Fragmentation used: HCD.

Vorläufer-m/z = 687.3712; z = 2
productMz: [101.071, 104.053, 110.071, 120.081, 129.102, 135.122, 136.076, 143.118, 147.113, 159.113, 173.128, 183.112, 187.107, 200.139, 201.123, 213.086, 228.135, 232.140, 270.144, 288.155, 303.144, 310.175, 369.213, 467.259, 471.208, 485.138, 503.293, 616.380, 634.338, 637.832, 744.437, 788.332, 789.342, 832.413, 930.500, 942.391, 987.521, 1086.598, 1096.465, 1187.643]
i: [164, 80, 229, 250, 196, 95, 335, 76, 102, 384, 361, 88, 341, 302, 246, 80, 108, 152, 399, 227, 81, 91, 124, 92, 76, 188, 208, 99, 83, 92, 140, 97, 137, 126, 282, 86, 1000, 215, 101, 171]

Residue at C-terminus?
Arginine, i.e. R.

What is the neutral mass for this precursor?
Neutral mass: 1372.728 Da; formula: (m/z − 1.00728) × 2.

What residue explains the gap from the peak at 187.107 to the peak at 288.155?
The difference is 101.048, which corresponds to threonine (T), residue mass 101.048.

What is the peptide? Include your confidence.
#1 SVTVGGEQISAIGR (prob. 99%)

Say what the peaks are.
987.521 [y(10)], 270.144 [b(3)-H2O], 159.113 [a(2)], 173.128 [internal-VT-CO], 187.107 [b(2)], 930.500 [y(9)], 201.123 [internal-VT], 288.155 [b(3)], 1086.598 [y(11)], 503.293 [y(5)], 1187.643 [y(12)], 101.071 [imm. Q], 232.140 [y(2)], 744.437 [y(7)], 369.213 [b(4)-H2O], 616.380 [y(6)], 183.112 [internal-VT-H2O]

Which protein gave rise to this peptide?
D-aminoacyl-tRNA deacylase 1 (DTD1, Q8TEA8), residues 12 to 25.

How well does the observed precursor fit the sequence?
Taking 687.3728 as the calculated m/z, the error equals -2.3 ppm.

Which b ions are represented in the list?
b2 and b3.